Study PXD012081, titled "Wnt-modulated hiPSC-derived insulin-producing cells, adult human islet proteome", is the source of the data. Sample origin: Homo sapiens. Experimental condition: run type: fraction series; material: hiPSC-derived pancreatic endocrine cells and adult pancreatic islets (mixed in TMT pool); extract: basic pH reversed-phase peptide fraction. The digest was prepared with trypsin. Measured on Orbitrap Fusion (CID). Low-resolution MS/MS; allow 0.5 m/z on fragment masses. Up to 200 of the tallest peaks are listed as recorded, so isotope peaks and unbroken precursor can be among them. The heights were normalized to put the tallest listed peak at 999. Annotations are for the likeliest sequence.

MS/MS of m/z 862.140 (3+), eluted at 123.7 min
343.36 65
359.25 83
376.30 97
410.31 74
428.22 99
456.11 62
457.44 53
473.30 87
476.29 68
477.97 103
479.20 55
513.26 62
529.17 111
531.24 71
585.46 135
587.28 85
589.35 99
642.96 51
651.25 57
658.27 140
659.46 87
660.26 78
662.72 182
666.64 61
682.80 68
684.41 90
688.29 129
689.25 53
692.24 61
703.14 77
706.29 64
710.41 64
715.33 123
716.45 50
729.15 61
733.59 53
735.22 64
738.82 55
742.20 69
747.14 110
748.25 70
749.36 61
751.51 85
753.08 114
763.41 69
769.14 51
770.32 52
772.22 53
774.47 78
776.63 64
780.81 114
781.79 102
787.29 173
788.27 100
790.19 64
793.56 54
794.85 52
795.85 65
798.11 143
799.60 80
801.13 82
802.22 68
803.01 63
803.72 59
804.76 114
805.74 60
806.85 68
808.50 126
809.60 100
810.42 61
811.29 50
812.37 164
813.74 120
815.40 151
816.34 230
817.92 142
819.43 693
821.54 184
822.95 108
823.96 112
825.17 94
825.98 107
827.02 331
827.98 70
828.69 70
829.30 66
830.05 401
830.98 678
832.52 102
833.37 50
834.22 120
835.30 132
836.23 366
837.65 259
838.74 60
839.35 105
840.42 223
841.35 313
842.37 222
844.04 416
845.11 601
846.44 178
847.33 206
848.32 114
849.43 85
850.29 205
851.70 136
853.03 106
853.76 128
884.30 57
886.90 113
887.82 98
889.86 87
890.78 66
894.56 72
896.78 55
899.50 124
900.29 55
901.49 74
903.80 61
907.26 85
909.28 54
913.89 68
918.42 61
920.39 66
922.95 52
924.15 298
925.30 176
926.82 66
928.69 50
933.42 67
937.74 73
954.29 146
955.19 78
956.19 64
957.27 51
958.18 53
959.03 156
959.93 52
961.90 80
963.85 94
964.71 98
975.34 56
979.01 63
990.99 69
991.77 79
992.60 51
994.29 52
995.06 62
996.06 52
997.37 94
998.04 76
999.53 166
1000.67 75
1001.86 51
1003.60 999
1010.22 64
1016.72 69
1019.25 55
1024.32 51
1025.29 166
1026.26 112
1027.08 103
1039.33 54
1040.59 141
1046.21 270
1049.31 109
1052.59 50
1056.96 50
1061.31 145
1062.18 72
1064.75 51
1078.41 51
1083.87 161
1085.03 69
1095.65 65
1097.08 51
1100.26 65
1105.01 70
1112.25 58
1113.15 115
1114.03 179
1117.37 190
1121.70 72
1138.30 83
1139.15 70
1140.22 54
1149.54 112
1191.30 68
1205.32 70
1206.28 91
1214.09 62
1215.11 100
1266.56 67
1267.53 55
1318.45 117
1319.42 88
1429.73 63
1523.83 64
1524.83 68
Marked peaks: 830.98 = b14++; 662.72 = b11++; 787.29 = y7+; 999.53 = b17++; 658.27 = y6+; 585.46 = b3+; 899.50 = b15++; 1049.31 = b18++; 788.27 = y7+ isotope; 684.41 = b4+; 587.28 = y5+; 359.25 = y3+; 1524.83 = b13+ isotope; 1523.83 = b13+
First choice: [TMT6plex]-LLEVNGVALQGAEHHEAVEALR
Match confidence: confident
Competing matches: -
Matched intensity: 10%
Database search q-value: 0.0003
Source protein: Protein scribble homolog (SCRIB, Q14160)
Measured neutral mass: 2583.398 Da